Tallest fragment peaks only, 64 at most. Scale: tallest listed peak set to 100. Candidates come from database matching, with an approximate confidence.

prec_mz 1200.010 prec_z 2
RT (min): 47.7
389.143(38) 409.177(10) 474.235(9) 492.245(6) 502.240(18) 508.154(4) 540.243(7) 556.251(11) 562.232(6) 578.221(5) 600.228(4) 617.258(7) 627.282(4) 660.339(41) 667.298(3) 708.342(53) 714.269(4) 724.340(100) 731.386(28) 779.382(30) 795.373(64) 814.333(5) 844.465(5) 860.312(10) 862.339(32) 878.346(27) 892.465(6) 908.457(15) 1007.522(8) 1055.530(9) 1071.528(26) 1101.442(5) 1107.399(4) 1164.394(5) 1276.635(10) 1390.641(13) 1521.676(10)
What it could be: {"(pyro)-QYNLDNM(ox)MDGFYIAPAFM(ox)DK": "75%", "(pyro)-QYNLDNMM(ox)DGFYIAPAFM(ox)DK": "20%"}
These differ only in where the modification sits.
Annotation under the best match: 409.177 y3 | 556.251 y4 | 627.282 y5 | 724.340 y6 | 795.373 y7 | 908.457 y8 | 1071.528 y9 | 1390.641 y12 | 1521.676 y13 | 389.143 b3 | 617.258 b5 | 878.346 b7 | 492.245 y4-CH4SO | 660.339 y6-CH4SO | 844.465 y8-CH4SO | 1007.522 y9-CH4SO | 600.228 b5-NH3 | 714.269 b6-NH3 | 1164.394 b10-NH3 | 508.154 int DNM(ox)M

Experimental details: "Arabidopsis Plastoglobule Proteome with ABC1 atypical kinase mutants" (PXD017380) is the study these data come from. The sample under study is from Arabidopsis thaliana. Recorded for this sample: strain: Col-0; time: 2.5 weeks growth; medium: soil, 16 hour photoperiod. Digestion was done with trypsin. These spectra were measured on Q Exactive.